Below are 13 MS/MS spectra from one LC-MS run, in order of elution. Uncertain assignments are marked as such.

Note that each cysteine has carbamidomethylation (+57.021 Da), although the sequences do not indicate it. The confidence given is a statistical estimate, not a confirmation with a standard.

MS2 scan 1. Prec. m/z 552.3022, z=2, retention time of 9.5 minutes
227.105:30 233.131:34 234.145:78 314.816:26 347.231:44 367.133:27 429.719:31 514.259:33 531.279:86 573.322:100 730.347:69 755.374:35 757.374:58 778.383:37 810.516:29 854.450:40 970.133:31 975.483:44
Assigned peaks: 234.145 = y2 +SK, 347.231 = y3 +L, 573.322 = y5 +PE, 975.483 = y8 +K[Lactyl]SD, 531.279 = b4, 757.374 = b6 +PE, 514.259 = b4-NH3
Call: KK[Lactyl]SDPELSK (prob. 0.60) or K[Lactyl]KSDPELSK (prob. 0.15)

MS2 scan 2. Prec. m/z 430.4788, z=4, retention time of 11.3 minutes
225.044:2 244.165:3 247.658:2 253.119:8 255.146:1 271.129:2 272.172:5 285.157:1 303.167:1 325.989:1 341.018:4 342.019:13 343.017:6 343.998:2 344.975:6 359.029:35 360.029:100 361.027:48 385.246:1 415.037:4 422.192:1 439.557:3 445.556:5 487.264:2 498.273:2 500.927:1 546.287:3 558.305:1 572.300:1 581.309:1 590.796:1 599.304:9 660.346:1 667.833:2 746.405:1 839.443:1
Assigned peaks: 272.172 = y2 +PR, 487.264 = y4 +SQ, 558.305 = y5 +A, 839.443 = y8 +PPS, 498.273 = y9++ +R, 599.304 = y11++ +SD, 667.833 = y12++ +H, 445.556 = y12+++, 385.246 = b3 +K[Lactyl]AL, 581.309 = b10++, 660.346 = b12++ +AS, 255.146 = y2-NH3, 590.796 = y11-NH3++, 572.300 = b10-H2O++, 244.165 = a2
Call: K[Lactyl]ALHSDRPPSASQPR (prob. 0.40)

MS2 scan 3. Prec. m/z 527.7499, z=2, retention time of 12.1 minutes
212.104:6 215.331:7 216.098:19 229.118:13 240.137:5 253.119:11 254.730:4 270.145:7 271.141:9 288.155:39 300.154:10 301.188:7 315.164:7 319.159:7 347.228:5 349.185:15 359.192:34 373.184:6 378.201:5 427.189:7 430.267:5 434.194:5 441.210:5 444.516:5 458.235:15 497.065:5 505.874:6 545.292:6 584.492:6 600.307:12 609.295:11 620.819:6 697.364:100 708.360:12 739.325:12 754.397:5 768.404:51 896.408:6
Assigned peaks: 347.228 = y2 +K[Lactyl]K, 609.295 = y4 +DM[Oxidation], 708.360 = y5 +V, 896.408 = y7 +GM, 216.098 = b3 +TGG, 430.267 = y3-CH4SO, 545.292 = y4-CH4SO
Call: TGGMVDM[Oxidation]K[Lactyl]K (prob. 0.40)

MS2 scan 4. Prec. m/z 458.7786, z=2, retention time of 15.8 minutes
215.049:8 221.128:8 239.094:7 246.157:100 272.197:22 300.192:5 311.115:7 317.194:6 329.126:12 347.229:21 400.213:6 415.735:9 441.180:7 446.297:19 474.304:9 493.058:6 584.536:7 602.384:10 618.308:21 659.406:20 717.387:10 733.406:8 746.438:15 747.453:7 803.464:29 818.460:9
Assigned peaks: 347.229 = y2 +K[Lactyl]K, 446.297 = y3 +V, 602.384 = y5 +GV, 659.406 = y6 +G, 746.438 = y7 +S, 803.464 = y8 +G
Call: LGSGGVVK[Lactyl]K (prob. 0.80) or LGSGGVVKK[Lactyl] (prob. 0.10)

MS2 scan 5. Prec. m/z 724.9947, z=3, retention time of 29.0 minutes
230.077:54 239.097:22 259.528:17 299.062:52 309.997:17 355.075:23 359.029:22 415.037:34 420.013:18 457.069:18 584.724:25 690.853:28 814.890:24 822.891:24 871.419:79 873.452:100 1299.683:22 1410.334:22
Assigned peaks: 873.452 = y6, 822.891 = y13++, 871.419 = y14++ +P, 230.077 = b2 +ND
Call: NDSDPTYGQQGHPNTWK[Lactyl]R (prob. 0.35)

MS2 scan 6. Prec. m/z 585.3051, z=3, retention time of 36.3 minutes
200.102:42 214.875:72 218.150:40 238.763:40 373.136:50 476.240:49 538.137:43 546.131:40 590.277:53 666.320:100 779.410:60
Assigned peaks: 218.150 = y2 +AK, 476.240 = y4 +EE, 590.277 = y5 +N, 666.320 = b5, 779.410 = b6 +L, 200.102 = int AQ, 373.136 = int NEE
Call: AHQK[Lactyl]ELAAQLNEEAK selected as M+2 (prob. 0.40)

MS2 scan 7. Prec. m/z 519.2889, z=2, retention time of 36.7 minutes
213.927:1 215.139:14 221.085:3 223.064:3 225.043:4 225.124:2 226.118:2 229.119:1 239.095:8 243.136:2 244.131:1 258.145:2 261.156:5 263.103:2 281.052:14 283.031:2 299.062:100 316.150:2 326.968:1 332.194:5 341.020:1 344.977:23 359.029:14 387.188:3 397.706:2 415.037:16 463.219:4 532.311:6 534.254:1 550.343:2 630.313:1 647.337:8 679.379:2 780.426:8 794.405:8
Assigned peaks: 550.343 = y4, 679.379 = y5 +E, 780.426 = y6 +T, 258.145 = b2 +GK[Lactyl]
Call: GK[Lactyl]TEYLVR (prob. 0.35)

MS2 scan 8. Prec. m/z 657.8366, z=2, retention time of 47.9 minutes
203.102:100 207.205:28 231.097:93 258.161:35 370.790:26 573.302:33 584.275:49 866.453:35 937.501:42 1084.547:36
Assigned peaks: 866.453 = y6, 937.501 = y7 +A, 1084.547 = y8 +F, 231.097 = b2 +TE, 203.102 = a2
Call: TEFAQDK[Lactyl]YIK (prob. 0.35)

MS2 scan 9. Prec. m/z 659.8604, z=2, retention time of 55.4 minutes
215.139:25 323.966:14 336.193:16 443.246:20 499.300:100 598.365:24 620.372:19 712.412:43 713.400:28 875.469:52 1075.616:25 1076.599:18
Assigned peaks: 499.300 = y4, 598.365 = y5 +V, 712.412 = y6 +N, 875.469 = y7 +Y, 443.246 = b3 +IEK[Lactyl], 215.139 = a2
Call: IEK[Lactyl]YNVPLNR selected as M+1 (prob. 0.40)

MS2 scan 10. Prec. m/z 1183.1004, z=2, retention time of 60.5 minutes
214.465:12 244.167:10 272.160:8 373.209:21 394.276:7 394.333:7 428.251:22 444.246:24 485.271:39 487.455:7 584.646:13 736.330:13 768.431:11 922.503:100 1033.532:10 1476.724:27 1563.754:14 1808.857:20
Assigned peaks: 428.251 = y4, 485.271 = y5 +G, 768.431 = y8 +PSV, 922.503 = y10 +PG, 1476.724 = y15, 1563.754 = y16 +S, 1808.857 = y19 +SGT, 373.209 = b3 +TAK[Lactyl], 444.246 = b4 +A, 1033.532 = y11-NH3, 244.167 = int AK[Lactyl]-CO, 272.160 = int AK[Lactyl]
Call: TAK[Lactyl]ALSGTSPDDVQPGPSVGPPSK (prob. 0.40)

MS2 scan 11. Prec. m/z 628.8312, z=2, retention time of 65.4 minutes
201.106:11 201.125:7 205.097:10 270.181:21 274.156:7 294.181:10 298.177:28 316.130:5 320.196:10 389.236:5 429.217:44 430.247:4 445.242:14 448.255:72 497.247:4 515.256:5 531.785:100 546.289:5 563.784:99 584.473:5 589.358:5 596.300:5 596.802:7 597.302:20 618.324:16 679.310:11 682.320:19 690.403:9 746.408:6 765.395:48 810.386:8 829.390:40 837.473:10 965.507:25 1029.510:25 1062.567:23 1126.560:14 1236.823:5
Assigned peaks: 389.236 = y3 +LEK, 589.358 = y4 +K[Lactyl], 690.403 = y5 +T, 837.473 = y6 +F, 205.097 = b2 +FG, 546.289 = y9-H2O++
Call: FGTNFTK[Lactyl]LEK (prob. 0.40)

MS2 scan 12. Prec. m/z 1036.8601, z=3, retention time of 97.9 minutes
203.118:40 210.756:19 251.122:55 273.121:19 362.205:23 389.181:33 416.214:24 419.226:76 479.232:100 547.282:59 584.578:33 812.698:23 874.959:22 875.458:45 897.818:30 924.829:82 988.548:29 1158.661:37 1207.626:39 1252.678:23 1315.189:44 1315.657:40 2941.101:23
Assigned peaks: 362.205 = y3 +QSK, 419.226 = y4 +G, 547.282 = y5 +Q, 875.458 = y8 +SQL, 988.548 = y9 +L, 1158.661 = y11 +GL, 1207.626 = y22++, 1315.189 = y24++ +SQ, 479.232 = b3 +FMK[Lactyl], 251.122 = a2, 273.121 = int SQG, 416.214 = int K[Lactyl]SQ
Call: FMK[Lactyl]SQGLSQLYHNQSQGLLSQLQGQSK selected as M+1 (prob. 0.40)

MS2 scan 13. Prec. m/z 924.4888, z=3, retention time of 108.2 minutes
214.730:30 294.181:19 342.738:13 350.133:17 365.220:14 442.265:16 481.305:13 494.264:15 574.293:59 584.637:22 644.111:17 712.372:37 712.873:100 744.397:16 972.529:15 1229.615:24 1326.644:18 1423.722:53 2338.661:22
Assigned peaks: 574.293 = y5, 744.397 = y7 +AV, 1229.615 = y11, 1423.722 = y13 +PP, 712.372 = y13++, 442.265 = b3 +LQK[Lactyl], 294.181 = int VPP, 350.133 = int SFD, 365.220 = int PPVA, 712.873 = y13++ isotope
Call: LQK[Lactyl]AQSFDVASVPPVAEWAVPQSSR selected as M+2 (prob. 0.40)

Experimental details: The biological source of the sample is Homo sapiens. HepG2 cell lysates were digested in solution with trypsin. Peptides were enriched with pan anti-Kla or pan anti-Kac antibody beads in NETN buffer, eluted with 0.1% TFA, and analysed label-free on a Q Exactive HF. Enzyme used for proteolysis: trypsin. Spectra from Q Exactive HF, fragmentation method HCD.